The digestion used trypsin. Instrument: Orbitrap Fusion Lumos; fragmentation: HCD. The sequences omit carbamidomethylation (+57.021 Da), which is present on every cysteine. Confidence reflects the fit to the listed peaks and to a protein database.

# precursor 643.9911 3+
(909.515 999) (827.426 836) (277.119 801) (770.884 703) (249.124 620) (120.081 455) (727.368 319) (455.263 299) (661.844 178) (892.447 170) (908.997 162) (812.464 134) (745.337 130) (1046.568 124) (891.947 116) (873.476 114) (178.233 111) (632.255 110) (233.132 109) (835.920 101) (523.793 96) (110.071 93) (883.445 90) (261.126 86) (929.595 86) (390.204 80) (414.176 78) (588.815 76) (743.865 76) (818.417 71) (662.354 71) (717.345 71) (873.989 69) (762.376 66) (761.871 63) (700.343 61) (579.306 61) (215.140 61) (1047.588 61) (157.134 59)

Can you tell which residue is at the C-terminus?
That is arginine (R).

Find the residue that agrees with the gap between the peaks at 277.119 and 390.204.
Taking the difference yields 113.085, in agreement with leucine or isoleucine (L/I), residue mass 113.084.

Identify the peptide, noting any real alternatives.
  FELSMFEHPPQGEILR (secure, 99%)

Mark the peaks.
110.071: imm(H), 120.081: imm(F), 249.124: a(2), 277.119: b(2), 390.204: b(3), 414.176: int FEH, 455.263: y(8) 2+, 523.793: y(9) 2+, 579.306: y(10)-H2O 2+, 661.844: y(11) 2+, 727.368: y(12) 2+, 761.871: y(13)-H2O 2+, 762.376: y(13)-NH3 2+, 770.884: y(13) 2+, 812.464: y(7), 818.417: y(14)-H2O 2+, 827.426: y(14) 2+, 891.947: y(15) 2+, 892.447: y(15) 2+ isotope, 909.515: y(8), 1046.568: y(9)

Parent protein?
Cadherin-related family member 1 (Cdhr1, Q8VHP6), residues 364 to 379.